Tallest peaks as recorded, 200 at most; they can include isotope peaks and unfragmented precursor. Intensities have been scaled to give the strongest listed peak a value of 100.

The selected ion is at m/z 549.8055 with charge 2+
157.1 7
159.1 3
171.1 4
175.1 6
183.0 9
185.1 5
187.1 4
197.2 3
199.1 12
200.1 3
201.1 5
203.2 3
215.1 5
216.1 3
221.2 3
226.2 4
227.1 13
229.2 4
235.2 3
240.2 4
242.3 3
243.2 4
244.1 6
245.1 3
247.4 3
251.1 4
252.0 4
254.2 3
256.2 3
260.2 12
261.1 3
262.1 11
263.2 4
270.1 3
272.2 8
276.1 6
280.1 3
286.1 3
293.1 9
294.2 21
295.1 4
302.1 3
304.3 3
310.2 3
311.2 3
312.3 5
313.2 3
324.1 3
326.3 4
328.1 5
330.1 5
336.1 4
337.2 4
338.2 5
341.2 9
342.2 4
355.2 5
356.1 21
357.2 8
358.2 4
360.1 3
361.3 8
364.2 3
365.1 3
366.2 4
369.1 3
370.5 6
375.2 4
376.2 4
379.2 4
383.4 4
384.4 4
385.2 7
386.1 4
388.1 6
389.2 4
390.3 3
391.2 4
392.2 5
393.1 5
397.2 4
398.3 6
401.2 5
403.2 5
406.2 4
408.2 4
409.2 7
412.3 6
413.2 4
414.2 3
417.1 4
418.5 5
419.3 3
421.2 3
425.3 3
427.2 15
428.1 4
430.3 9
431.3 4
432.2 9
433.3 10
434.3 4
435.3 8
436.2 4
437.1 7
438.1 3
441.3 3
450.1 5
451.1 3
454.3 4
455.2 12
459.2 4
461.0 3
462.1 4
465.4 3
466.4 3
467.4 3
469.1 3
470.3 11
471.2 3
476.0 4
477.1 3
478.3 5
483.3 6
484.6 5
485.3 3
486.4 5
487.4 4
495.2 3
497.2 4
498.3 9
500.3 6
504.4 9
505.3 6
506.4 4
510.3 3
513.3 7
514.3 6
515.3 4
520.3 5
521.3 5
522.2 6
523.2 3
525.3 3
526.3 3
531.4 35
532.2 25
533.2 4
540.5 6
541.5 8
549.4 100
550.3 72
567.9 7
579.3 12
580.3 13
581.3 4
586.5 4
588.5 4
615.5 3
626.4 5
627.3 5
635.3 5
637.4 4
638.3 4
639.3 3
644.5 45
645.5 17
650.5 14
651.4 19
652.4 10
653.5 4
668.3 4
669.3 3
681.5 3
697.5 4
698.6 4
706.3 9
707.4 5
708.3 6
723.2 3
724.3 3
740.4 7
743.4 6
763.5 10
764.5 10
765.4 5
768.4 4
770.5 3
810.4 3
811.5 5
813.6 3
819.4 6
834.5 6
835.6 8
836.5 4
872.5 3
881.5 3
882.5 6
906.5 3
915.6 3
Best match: [Gln->pyro-Glu]-QDEVLTGIIK (0.99)
Matched intensity: 19% | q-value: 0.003 | Neutral mass: 1097.596 Da
Peak annotations:
* 260.2 = y2
* 430.3 = y4
* 531.4 = y5
* 644.5 = y6
* 872.5 = y8
* 227.1 = b2
* 356.1 = b3
* 455.2 = b4
* 242.3 = y2-H2O
* 412.3 = y4-H2O
* 338.2 = b3-H2O
* 651.4 = b6-H2O
* 708.3 = b7-H2O
* 199.1 = a2
* 328.1 = a3
* 427.2 = a4
* 645.5 = y6 M+1
* 652.4 = b6-H2O M+1

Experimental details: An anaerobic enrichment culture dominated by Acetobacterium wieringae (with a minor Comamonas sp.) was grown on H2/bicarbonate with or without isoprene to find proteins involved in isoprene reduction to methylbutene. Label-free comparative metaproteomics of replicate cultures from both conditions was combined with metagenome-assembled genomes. Conditions of this sample: organism: enrichment culture (Acetobacterium wieringae and Comamonas sp.); material: cells; medium: H2/bicarbonate minimal medium; treatment: no isoprene; time: 10 days. Digestion of the proteins employed trypsin. The mass spectrometer used was Orbitrap Fusion Lumos, with HCD as the fragmentation method. Fragment masses are of low resolution, good to about 0.5 m/z.